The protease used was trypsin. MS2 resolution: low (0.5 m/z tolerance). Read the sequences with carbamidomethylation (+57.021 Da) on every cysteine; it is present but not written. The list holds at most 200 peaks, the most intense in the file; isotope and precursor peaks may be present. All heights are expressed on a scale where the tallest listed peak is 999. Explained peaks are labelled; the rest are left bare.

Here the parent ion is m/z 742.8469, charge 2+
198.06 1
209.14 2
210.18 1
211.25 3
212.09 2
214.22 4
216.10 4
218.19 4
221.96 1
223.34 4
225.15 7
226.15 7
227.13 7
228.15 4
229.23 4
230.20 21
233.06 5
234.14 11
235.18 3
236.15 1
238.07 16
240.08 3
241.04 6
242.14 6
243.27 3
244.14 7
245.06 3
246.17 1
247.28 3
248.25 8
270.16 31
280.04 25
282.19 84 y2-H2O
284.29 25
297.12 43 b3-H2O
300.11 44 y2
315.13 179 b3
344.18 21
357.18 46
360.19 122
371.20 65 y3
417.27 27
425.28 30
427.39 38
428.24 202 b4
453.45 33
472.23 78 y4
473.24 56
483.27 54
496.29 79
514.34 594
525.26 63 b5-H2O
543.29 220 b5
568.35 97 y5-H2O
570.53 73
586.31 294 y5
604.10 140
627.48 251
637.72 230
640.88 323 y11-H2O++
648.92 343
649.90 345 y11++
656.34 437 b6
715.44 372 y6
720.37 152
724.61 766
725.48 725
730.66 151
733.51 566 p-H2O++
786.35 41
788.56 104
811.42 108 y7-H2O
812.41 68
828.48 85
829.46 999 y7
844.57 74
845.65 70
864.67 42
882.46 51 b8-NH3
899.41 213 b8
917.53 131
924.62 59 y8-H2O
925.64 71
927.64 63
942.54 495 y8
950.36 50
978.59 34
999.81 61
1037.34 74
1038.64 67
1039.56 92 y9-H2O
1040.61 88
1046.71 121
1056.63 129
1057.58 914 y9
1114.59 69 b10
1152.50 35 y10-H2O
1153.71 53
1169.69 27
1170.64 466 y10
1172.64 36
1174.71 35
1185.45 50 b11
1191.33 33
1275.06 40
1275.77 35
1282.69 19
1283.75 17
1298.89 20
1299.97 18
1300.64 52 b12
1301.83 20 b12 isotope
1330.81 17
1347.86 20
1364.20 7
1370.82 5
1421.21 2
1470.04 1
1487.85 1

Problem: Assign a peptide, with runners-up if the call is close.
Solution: DAQLDINENTADR(+10) (confident, 99%)

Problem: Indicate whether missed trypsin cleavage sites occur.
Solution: It has none.

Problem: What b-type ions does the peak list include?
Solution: b3, b4, b5, b6, b8, b10, b11 and b12.

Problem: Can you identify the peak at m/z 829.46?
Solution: You are looking at y7 at m/z 829.46, which corresponds to the last 7 residues (NENTADR), charge 1+.